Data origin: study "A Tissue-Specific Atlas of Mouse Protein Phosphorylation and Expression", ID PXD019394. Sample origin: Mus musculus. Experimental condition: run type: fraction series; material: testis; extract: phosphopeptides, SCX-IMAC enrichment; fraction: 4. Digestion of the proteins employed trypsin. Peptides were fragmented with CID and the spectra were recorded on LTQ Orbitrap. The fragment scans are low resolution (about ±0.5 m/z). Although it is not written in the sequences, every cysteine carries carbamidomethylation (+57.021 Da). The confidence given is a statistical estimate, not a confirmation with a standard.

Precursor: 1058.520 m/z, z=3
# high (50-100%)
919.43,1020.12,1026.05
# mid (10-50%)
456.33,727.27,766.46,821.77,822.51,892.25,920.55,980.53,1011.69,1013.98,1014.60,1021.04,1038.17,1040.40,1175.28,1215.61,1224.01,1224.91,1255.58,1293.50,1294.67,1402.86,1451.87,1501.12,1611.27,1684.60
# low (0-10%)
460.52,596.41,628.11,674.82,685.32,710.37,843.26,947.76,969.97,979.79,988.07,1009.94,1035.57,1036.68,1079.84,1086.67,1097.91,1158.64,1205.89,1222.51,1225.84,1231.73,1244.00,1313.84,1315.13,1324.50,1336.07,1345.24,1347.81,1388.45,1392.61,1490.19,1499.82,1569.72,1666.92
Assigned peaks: 456.33 y4, 822.51 y8, 919.43 y9, 460.52 y9++, 1086.67 y10, 1388.45 y13, 892.25 y17++, 1097.91 y20++, 1224.01 y22++, 1345.24 y24++, 727.27 b7, 980.53 b9, 1684.60 b15, 1324.50 b24++, 1231.73 y23-H3PO4++, 1336.07 y24-H2O++, 710.37 b7-NH3, 1293.50 b12-H3PO4, 1666.92 b15-H2O, 1035.57 b19-H2O++, 1315.13 b24-H2O++, 1175.28 y22-H3PO4++ or y21++, 1026.05 precursor-H3PO4+++, 920.55 y9 13C
Plausible peptides:
1. LSGINEIPRPFS[Phospho]PPVTSNTS[Phospho]PPPTAPLAR (65%)
2. LSGINEIPRPFSPPVTS[Phospho]NTS[Phospho]PPPTAPLAR (5%)
3. LSGINEIPRPFS[Phospho]PPVTS[Phospho]NTSPPPTAPLAR (5%)
4. LSGINEIPRPFS[Phospho]PPVTSNT[Phospho]SPPPTAPLAR (5%)
The peaks do not settle the modification site.
From protein: F-BAR domain only protein 2 (Fcho2, Q3UQN2); Location: 476-504; Protein's organism: Mus musculus